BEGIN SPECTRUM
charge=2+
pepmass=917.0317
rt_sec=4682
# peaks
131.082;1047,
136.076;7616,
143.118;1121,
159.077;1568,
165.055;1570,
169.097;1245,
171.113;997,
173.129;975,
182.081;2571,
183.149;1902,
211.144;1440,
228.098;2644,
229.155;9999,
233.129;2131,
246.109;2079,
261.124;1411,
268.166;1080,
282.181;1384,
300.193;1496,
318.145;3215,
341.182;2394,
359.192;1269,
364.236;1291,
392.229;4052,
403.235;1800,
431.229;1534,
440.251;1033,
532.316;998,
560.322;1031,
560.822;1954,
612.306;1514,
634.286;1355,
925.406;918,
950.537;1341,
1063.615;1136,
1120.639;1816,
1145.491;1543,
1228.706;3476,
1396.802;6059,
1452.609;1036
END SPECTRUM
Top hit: VPSPVSVGVGAIGLGATAAPL
How sure: strong, 90%
Alternatives: none close
Modified residues: none
Molecular formula: C83H141N21O25
Theoretical neutral mass: 1832.0407 Da
Precursor error: +4.4 ppm
Taxon: Hermetia illucens
Measured neutral mass: 1832.049 Da
Residues whose order the peaks leave open: V1-A11, L14-A18, P20-L21
What each peak is:
  211.14 y2-H2O
  229.16 y2
  282.18 y3-H2O
  300.19 y3
  950.54 b11
  1063.62 b12
  1120.64 b13

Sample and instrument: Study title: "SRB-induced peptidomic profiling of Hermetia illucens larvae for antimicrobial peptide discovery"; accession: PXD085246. The sample was sourced from Hermetia illucens. Recorded for this sample: material: whole larvae; time: fifth-instar larvae, 24 h after challenge; treatment: untreated control; extract: 8 M urea lysate, ultrafiltration filtrate (peptides). Take into account that no protease digestion was applied to these peptides. Fragmentation: HCD; instrument: Q Exactive HF-X.